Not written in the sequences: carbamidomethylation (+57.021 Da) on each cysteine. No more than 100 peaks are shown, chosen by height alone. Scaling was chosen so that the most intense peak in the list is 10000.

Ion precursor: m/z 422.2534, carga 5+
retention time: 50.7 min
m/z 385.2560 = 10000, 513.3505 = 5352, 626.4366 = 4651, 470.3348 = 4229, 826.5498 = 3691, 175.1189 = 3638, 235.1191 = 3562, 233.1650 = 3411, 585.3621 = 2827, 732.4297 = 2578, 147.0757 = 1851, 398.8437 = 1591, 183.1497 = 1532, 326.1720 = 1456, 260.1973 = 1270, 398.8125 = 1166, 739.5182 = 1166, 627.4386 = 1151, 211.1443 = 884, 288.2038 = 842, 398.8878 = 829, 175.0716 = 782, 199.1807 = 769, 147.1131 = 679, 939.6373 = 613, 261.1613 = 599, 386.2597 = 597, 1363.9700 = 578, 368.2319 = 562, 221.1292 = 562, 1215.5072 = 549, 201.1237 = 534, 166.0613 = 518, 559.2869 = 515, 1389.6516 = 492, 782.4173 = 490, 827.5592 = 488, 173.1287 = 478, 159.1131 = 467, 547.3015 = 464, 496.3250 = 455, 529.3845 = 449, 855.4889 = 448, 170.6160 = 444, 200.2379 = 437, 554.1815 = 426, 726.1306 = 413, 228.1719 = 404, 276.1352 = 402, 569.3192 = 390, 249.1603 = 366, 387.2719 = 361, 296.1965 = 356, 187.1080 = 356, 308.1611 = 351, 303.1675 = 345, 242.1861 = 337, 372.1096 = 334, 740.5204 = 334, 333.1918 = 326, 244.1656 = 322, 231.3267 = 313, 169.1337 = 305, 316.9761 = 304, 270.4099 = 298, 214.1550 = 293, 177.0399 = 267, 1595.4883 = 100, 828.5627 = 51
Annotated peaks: 147.0757: int(SS-CO); 159.1131: a2; 173.1287: int(LS-CO); 175.0716: int(SS); 175.1189: y1; 183.1497: int(PI-CO); 187.1080: b2; 201.1237: int(LS); 211.1443: int(PI); 228.1719: int(VK); 235.1191: int(PH); 242.1861: int(LK); 276.1352: int(FQ); 288.2038: y2; 368.2319: y3-NH3; 385.2560: y3; 386.2597: y3 13C; 496.3250: y4-NH3; 513.3505: y4; 626.4366: y5; 627.4386: y5 13C; 739.5182: y6; 740.5204: y6 13C; 826.5498: y7; 827.5592: y7 13C; 828.5627: y7 13C2; 939.6373: y8
Top hit: VSSGVKPHTFQLSLLKPIR
How sure: 99%
Formula: C97H163N27O25 | Calculated mass: 2106.2313 Da | Precursor error: -0.3 ppm | Share of listed intensity explained: 58% | Backbone bonds with an ion: 9 of 18 | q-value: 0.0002 | Organism: Schistosoma mansoni | Observed mass: 2106.231 Da

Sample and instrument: Organism of origin: Schistosoma mansoni. Sample conditions: material: esophageal fragment; time: adult, 45 days after mouse infection. Proteolytic enzyme: trypsin.